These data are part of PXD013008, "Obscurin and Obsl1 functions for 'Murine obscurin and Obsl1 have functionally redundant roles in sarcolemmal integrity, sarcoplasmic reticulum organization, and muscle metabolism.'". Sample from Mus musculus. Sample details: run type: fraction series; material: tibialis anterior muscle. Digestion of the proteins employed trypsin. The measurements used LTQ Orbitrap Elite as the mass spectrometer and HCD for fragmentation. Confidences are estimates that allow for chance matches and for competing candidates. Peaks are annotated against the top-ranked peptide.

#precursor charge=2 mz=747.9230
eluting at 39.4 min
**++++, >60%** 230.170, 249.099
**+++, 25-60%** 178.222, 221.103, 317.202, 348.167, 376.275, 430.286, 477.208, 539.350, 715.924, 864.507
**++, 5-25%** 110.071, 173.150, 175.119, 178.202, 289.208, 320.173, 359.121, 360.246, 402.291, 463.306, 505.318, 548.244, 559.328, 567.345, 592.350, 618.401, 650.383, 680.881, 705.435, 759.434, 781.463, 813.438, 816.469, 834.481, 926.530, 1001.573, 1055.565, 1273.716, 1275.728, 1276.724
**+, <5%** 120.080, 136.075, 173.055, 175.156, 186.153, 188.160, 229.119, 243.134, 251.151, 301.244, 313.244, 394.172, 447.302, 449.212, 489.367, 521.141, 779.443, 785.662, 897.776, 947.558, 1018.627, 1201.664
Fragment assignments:
  376.275 y1
  505.318 y2
  618.401 y3
  781.463 y4
  317.202 b1
  430.286 b2
  567.345 b3
  864.507 y5-64
  650.383 b4-64
  926.530 b6-64
  1055.565 b7-64
  289.208 a1
  402.291 a2
  539.350 a3
  715.924 p-64^2
  110.071 imm. H
  136.075 imm. Y
  230.170 intact tag
First choice: (tmt)-SLHM(ox)YLEK(tmt)
Confidence: high, 99%
Mods: a TMT 6/10/11-plex tag on the N-terminus, oxidation on M4 and a TMT 6/10/11-plex tag on K8
Elemental formula: C62[13C]8H113N13[15N]2O18S
Calculated mass: 1493.8318 Da
Mass error: -0.2 ppm
Source protein: Enoyl-CoA delta isomerase 1, mitochondrial (Eci1, P42125)
Position in protein: 276-283
Organism: Mus musculus
Residues the ladder does not order: none